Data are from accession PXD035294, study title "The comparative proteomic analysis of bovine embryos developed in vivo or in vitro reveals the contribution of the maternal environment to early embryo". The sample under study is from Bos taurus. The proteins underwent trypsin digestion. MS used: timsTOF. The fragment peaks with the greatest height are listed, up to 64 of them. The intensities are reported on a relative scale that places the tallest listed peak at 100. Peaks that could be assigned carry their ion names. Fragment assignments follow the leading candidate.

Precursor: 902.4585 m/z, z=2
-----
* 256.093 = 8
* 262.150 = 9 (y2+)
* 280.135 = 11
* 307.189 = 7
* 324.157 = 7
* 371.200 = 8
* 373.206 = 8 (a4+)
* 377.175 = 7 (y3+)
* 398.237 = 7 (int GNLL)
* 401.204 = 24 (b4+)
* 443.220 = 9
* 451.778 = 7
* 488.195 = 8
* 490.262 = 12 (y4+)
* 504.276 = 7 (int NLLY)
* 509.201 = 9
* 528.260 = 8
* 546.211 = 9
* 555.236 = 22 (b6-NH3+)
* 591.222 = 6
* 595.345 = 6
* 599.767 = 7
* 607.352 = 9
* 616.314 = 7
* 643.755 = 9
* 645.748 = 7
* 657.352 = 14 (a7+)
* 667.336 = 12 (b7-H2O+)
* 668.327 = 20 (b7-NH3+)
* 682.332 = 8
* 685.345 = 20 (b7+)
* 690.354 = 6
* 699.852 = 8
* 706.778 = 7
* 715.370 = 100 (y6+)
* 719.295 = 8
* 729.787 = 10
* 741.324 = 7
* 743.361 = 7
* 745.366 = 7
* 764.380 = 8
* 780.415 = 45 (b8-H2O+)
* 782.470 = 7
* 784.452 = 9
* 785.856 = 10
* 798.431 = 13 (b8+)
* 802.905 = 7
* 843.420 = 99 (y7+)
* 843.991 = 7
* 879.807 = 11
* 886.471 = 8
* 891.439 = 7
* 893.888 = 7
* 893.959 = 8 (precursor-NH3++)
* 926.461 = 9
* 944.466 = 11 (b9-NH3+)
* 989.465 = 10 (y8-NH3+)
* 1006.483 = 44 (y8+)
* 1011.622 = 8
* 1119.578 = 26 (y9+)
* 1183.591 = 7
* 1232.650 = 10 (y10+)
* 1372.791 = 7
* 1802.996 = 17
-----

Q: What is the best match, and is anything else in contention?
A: SLAEGNLLYQPQLDSR
Reliability: very high
Other candidates: none

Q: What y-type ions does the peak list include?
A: y2, y3, y4, y6, y7, y8, y9 and y10.

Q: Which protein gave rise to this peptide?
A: VPS37B subunit of ESCRT-I (VPS37B, A0A3Q1NLW9), residues 54 to 69.